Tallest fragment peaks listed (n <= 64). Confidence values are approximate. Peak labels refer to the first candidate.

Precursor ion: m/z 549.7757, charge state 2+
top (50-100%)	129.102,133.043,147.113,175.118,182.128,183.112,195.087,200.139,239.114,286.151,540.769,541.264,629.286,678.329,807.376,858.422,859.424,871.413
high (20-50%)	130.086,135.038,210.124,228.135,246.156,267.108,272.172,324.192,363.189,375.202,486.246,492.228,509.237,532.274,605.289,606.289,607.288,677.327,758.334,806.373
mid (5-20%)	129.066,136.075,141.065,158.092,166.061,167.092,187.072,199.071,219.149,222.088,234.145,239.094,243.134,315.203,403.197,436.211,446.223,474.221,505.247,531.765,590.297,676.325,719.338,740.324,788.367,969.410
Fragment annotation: 147.113 y1 +K, 363.189 y3 +SE, 492.228 y4 +E, 629.286 y5 +H, 758.334 y6 +E, 871.413 y7 +L, 436.211 y7^2, 228.135 b2 +QV, 129.102 y1-H2O, 130.086 y1-NH3, 474.221 y4-H2O, 740.324 y6-H2O, 210.124 b2-H2O, 324.192 b3-NH3, 590.297 b5-NH3, 719.338 b6-NH3, 806.373 b7-NH3, 403.197 b7-H2O^2, 200.139 a2, 540.769 parent-H2O^2, 541.264 parent-NH3^2, 509.237 int. LEHE
Ranked matches: {"QVLEHESEK": "99%"}
PTMs: none
Molecular formula: C46H75N13O18
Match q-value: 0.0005
Order not shown by the fragments: Q1-V2, S7-E8

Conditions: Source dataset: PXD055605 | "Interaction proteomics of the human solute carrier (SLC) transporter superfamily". The biological source of the sample is Homo sapiens. Recorded for this sample: strain: HEK 293 Jump In T-REx; material: cells; genotype: overexpression of strep-HA-tagged SLC15A3; treatment: doxycycline induction; dose: 1 µg/mL doxycycline; time: 24 h induction; medium: high-glucose DMEM with 10% FBS; extract: StrepTactin affinity purification. For digestion, trypsin was used. Peptides were fragmented with HCD and the spectra were recorded on Q Exactive.